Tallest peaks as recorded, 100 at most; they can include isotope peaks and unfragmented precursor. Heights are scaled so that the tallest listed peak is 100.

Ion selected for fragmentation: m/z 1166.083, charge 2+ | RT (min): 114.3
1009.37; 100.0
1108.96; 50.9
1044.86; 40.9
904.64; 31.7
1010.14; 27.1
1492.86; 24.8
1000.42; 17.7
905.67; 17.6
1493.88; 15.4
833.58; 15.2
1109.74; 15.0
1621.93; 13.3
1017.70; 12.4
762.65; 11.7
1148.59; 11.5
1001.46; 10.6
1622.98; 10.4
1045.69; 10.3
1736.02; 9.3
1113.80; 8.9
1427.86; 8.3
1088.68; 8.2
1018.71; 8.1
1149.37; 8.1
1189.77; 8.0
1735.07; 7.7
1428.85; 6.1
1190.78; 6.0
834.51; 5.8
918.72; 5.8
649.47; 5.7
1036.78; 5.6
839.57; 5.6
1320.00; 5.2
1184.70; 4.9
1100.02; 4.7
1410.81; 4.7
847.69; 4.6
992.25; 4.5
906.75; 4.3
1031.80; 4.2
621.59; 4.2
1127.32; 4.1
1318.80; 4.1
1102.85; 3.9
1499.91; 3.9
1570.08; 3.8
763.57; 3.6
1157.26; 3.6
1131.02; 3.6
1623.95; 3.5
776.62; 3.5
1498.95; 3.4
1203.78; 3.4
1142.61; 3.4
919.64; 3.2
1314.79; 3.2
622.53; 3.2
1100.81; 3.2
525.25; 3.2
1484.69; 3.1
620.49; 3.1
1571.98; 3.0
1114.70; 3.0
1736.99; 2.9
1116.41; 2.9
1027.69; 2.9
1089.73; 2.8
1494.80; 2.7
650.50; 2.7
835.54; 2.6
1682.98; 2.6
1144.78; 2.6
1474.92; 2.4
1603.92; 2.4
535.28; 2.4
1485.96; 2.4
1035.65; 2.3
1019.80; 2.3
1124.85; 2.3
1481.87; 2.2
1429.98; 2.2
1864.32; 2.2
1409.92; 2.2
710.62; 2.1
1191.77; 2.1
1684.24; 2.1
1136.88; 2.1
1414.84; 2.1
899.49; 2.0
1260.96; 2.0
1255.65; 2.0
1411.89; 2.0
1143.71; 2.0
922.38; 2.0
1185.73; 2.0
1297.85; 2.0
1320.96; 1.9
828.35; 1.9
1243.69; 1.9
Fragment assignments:
y4 535.28
y5 +N 649.47
y6 +L 762.65
y7 +A 833.58
y8 +A 904.64
y9 +I 1017.70
y10 +A 1088.68
y11 +T 1189.77
y12 +E 1318.80
y13 +C[+71.0371] 1492.86
y14 +E 1621.93
y15 +L 1735.07
y18++ +PGQ 1009.37
y19++ +A 1044.86
y20++ +K 1108.96
b7 710.62
b8 +E 839.57
b10 +C[+71.0371]E 1142.61
b11 +T 1243.69
b12 +A 1314.79
b13 +I 1427.86
b14 +A 1498.95
b16 +AL 1682.98
y13-H2O 1474.92
y14-H2O 1603.92
b13-NH3 1410.81
b14-NH3 1481.87
parent-H2O++ 1157.26
y5 isotope 650.50
y6 isotope 763.57
y7 isotope 834.51
y8 isotope 905.67
y9 isotope 1018.71
y10 isotope 1089.73
b10 isotope 1143.71
y11 isotope 1190.78
b13-NH3 isotope 1411.89
b13 isotope 1428.85
y13 isotope 1493.88
b14 isotope 1499.91
y14 isotope 1622.98
y15 isotope 1736.02
Best candidate: DKAPGQLEC[+71.0371]ETAIAALNSC[+57.0215]LR [90%]
Modifications: propionamide on C9 and carbamidomethylation on C19
Backbone bonds with an ion: 15 of 20
Protein match: Talin-1 (TLN1, Q9Y490)
Taxon: Homo sapiens
Observed mass: 2330.151 Da

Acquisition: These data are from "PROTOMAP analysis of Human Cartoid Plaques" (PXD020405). The biological material was derived from Homo sapiens. The peptides come from proteins digested with trypsin. The peptide ions were fragmented by CID. Fragment m/z values are accurate only to about 0.5.